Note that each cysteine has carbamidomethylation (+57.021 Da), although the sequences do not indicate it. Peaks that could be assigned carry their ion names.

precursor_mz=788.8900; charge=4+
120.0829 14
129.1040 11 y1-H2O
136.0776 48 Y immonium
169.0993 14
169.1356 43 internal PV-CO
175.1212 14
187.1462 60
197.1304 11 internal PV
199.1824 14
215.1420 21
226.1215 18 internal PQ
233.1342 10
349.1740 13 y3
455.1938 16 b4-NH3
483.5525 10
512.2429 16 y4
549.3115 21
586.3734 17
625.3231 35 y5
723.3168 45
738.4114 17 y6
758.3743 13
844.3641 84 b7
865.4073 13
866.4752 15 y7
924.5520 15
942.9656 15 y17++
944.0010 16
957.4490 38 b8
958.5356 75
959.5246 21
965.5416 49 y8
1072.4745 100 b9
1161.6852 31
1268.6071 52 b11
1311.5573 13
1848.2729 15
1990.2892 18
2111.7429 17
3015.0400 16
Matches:
- DRAEWADIDPVPQN[Deamidated]DGPNPVVQIIYSDK (prob. 35%)
- DRAEWADIDPVPQNDGPN[Deamidated]PVVQIIYSDK (prob. 35%)
- DRAEWADIDPVPQ[Deamidated]NDGPNPVVQIIYSDK (prob. 15%)
Source protein: Protein farnesyltransferase/geranylgeranyltransferase type-1 subunit alpha (FNTA, P49354)
Organism: Homo sapiens
Measured neutral mass: 3151.531 Da

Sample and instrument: Sample source (organism): Homo sapiens. The peptides come from proteins digested with trypsin. Precursor fragmentation: HCD.